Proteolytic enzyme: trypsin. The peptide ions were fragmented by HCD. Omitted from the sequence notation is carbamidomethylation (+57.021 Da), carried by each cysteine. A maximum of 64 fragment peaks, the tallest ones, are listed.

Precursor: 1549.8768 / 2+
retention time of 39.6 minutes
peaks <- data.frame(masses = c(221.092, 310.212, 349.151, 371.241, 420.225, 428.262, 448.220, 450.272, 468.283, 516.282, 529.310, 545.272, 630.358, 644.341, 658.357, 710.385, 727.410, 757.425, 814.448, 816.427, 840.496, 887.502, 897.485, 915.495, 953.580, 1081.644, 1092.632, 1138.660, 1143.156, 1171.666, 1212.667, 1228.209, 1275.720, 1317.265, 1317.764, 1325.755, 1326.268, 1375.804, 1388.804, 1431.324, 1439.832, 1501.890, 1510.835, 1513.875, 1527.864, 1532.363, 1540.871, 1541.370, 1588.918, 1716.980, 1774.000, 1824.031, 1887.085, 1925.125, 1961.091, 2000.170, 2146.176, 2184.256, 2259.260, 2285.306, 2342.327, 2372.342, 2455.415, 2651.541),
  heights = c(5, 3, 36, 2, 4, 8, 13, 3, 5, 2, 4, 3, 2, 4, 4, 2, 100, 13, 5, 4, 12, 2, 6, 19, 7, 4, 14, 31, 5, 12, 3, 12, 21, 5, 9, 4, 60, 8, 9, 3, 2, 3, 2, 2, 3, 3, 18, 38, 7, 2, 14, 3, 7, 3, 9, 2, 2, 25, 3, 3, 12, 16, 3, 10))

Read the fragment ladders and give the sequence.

Precursor at m/z 1549.8768 and 2+, hence neutral mass 3097.739 Da.

Series: y; read from: C-terminus; start: water plus a proton (19.018):
y(n) 371.241: +352.223 = a gap (residues unknown)
y(n) 428.262: +57.021 = G
y(n) 529.310: +101.048 = T
y(n) 630.358: +101.048 = T
y(n) 727.410: +97.052 = P
y(n) 840.496: +113.086 = L/I
y(n) 953.580: +113.084 = L/I
y(n) 1081.644: +128.064 = Q
y(n) 1138.660: +57.016 = G
y(n) 1275.720: +137.060 = H
y(n) 1388.804: +113.084 = L/I
y(n) 1501.890: +113.086 = L/I
y(n) 1588.918: +87.028 = S
y(n) 1716.980: +128.062 = Q
y(n) 1774.000: +57.020 = G
y(n) 1887.085: +113.085 = L/I
y(n) 2000.170: +113.085 = L/I
y(n) 2184.256: +184.086 = a gap (could be P + S, in either order)
y(n) 2285.306: +101.050 = T
y(n) 2342.327: +57.021 = G
y(n) 2455.415: +113.088 = L/I
y(n) 2651.541: +196.126 = a gap (could be P + V, in either order)
The last y ion falls 447.21 short of MH+, which corresponds to a gap (residues unknown)

b series read N-terminus first; origin at a proton (1.007):
b2 221.092: +220.085 = a gap (could be G + Y, in either order)
b3 349.151: +128.059 = Q
b4 448.220: +99.069 = V
b5 545.272: +97.052 = P
b6 644.341: +99.069 = V
b7 757.425: +113.084 = L/I
b8 814.448: +57.023 = G
b9 915.495: +101.047 = T
b(n) 1212.667: +297.172 = a gap (residues unknown)
b(n) 1325.755: +113.088 = L/I
b(n) 1510.835: +185.080 = a gap (could be A + N, or G + Q, in either order)
b(n) 1824.031: +313.196 = a gap (residues unknown)
b(n) 1961.091: +137.060 = H
b(n) 2146.176: +185.085 = a gap (could be A + N, or G + Q, in either order)
b(n) 2259.260: +113.084 = L/I
b(n) 2372.342: +113.082 = L/I

Together the steps give [gap 220.085]QVPVLGT[gap 184.086]LLGQSLLHGQLLPTTG[gap 352.223], with each open stretch written as its mass. Read L as L or I.

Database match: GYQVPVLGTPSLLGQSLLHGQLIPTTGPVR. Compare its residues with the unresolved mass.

The gap of 220.085 is GY, calculated 220.085.
The gap of 184.086 is PS, calculated 184.085.
The gap of 352.223 is PVR, calculated 352.222.
The whole peptide comes to 3097.729 Da, against 3097.739 measured.

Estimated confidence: firm
Peaks accounted for:
727.410 → y7
1326.268 → y26++
1541.370 → parent-NH3++
349.151 → b3
1138.660 → y11
2184.256 → y21
1275.720 → y12
915.495 → b9
1540.871 → parent-H2O++
2372.342 → b23
1774.000 → y17
1092.632 → y21++
448.220 → b4
757.425 → b7
840.496 → y8
1228.209 → y24++
1171.666 → y23++
2342.327 → y23
2651.541 → y26
1317.764 → y26-NH3++
1961.091 → b19
1388.804 → y13
428.262 → y4
1375.804 → y27++
953.580 → y9
1887.085 → y18
1588.918 → y15
897.485 → b9-H2O
468.283 → int PVLGT
1317.265 → y26-H2O++
814.448 → b8
1143.156 → y22++
221.092 → b2
1325.755 → b13
529.310 → y5
644.341 → b6
1081.644 → y10
420.225 → a4
545.272 → b5
2259.260 → b22
2285.306 → y22
2455.415 → y24
1501.890 → y14
1824.031 → b18
1431.324 → y28-NH3++
1212.667 → b12
310.212 → int PVL
1716.980 → y16
887.502 → y17++
1439.832 → y28++
371.241 → y3
630.358 → y6
2000.170 → y19
1510.835 → b15
710.385 → y7-NH3
2146.176 → b21